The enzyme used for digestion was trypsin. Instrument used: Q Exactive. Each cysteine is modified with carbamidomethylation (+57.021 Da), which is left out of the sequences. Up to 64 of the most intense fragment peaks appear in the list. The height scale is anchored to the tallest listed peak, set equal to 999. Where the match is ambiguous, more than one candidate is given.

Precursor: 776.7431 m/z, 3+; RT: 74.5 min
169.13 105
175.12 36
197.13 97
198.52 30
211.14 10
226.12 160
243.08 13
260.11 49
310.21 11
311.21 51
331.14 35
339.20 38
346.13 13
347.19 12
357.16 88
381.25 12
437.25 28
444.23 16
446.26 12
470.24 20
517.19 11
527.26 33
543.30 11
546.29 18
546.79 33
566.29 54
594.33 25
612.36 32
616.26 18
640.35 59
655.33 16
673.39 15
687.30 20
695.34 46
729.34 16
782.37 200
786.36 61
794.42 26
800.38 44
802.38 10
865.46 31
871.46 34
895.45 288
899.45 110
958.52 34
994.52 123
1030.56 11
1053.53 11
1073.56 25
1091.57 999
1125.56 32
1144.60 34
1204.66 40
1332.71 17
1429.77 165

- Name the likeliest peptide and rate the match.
  VCPVCLGLPGALPVISEEYVR
Match confidence: very high
Other candidates: none found

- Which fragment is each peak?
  {"175.12": "y1", "197.13": "internal PV", "211.14": "internal LP", "226.12": "internal PGA", "260.11": "b2", "310.21": "internal LPV", "331.14": "internal CLG", "339.20": "internal LPGA", "346.13": "internal SEE", "357.16": "b3", "381.25": "internal LGLP", "437.25": "y3", "444.23": "internal CLGL", "470.24": "internal PVCL", "517.19": "internal CPVC", "527.26": "internal PVCLG", "546.29": "y9++", "566.29": "y4", "594.33": "y10-NH3++", "616.26": "b5", "640.35": "internal PVCLGL", "655.33": "internal PVISEE", "695.34": "y5", "729.34": "b6", "782.37": "y6", "786.36": "b7", "871.46": "a8", "895.45": "y7", "899.45": "b8", "994.52": "y8", "1053.53": "b10", "1073.56": "y9-H2O", "1091.57": "y9", "1204.66": "y10", "1332.71": "y12", "1429.77": "y13"}